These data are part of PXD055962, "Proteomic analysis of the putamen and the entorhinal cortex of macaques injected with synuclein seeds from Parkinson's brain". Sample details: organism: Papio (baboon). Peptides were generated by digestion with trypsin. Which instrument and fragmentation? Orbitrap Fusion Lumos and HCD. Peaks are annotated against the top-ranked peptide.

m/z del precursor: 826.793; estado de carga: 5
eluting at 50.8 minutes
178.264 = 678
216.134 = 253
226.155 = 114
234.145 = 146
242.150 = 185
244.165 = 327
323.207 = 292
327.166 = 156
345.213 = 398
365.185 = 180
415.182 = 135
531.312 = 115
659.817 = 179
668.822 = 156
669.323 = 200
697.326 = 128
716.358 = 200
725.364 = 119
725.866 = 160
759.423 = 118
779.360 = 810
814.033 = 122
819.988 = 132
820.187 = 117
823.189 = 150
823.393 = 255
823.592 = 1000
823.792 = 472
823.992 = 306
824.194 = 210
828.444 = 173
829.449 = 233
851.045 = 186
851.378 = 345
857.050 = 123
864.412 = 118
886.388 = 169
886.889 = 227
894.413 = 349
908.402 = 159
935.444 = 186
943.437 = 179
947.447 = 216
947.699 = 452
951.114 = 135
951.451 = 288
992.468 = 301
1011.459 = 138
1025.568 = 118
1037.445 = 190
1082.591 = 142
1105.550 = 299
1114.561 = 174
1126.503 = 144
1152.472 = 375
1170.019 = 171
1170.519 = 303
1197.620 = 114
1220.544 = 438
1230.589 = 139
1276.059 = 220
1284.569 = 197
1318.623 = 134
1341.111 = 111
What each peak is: y2 +SK at 234.145, y3 +M at 365.185, y7 at 779.360, y8 +E at 908.402, y9 +E at 1037.445, y10 +D at 1152.472, y15 2+ at 886.388, y17 2+ +HI at 1011.459, y19 2+ +TE at 1126.503, y20 2+ +S at 1170.019, y21 2+ +T at 1220.544, y21 3+ at 814.033, y22 2+ +Q at 1284.569, y23 2+ +I at 1341.111, y23 3+ at 894.413, y25 3+ +GI at 951.114, b13 2+ at 668.822, b14 2+ +I at 725.364, y2-H2O at 216.134, y22-NH3 2+ at 1276.059, b3-H2O at 327.166, b13-H2O at 1318.623, b13-H2O 2+ at 659.817, b14-H2O 2+ at 716.358, parent-H2O 5+ at 823.189, parent-NH3 5+ at 823.393, int(AGI) at 242.150, int(KPP) at 323.207, int(PTTD) at 415.182, b13 2+ 13C at 669.323, b14 2+ 13C at 725.866, parent-NH3 5+ 13C at 823.592, parent-NH3 5+ 13C2 at 823.792, parent-NH3 5+ 13C3 at 823.992, y15 2+ 13C at 886.889, y25 3+ 13C at 951.451, y20 2+ 13C at 1170.519
Top candidate: ESKPPKPADEEAGIIQTSTEHIFSEQKDEEPTTDMSK 90%
Calculated monoisotopic mass: 4128.9321 Da; Intensity explained: 61%; Backbone bonds with an ion: 15 of 36; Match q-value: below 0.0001; Measured neutral mass: 4128.929 Da